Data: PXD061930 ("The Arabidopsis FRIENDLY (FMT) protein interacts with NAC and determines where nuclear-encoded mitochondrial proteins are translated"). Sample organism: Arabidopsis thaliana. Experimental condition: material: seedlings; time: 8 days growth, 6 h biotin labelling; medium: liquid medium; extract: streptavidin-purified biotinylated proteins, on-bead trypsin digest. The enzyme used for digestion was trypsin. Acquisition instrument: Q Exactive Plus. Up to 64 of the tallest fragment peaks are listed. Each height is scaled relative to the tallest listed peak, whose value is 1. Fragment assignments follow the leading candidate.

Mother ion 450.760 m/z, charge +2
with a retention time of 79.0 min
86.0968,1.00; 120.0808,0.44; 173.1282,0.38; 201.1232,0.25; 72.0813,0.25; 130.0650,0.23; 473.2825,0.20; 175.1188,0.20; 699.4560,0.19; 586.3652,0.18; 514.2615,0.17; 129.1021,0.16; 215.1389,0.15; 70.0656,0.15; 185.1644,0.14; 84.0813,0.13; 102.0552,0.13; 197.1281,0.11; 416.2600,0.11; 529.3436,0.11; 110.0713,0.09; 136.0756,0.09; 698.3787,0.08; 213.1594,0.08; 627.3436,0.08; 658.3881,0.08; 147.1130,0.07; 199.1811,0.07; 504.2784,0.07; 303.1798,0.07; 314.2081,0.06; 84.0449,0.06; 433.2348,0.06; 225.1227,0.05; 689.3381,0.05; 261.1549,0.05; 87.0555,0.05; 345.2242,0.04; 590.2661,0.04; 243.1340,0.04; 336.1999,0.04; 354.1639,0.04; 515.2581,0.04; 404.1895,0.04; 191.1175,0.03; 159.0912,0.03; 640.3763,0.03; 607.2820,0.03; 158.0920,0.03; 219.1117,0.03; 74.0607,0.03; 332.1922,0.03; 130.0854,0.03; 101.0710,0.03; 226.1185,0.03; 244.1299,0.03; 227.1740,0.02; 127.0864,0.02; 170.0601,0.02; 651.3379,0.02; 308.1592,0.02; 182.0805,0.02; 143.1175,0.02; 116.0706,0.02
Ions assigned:
* 175.1188 = y1+
* 303.1798 = y2+
* 416.2600 = y3+
* 529.3436 = y4+
* 658.3881 = y5+
* 243.1340 = b2+
* 158.0920 = y1-NH3+
* 640.3763 = y5-H2O+
* 225.1227 = b2-H2O+
* 354.1639 = b3-H2O+
* 102.0552 = a1+
* 215.1389 = a2+
* 84.0449 = imm(E-H2O)
* 86.0968 = imm(L/I)
* 101.0710 = imm(Q)
Proposed sequence: ELEILQR (prob. 90%) or ELELLQR (prob. 5%)
These differ only by I and L, which have the same mass.
Modified residues: none
Formula: C39H69N11O13
Cleavages seen: 5 of 6
Observed mass: 899.505 Da
Order not fixed by the main ion series: E1-L2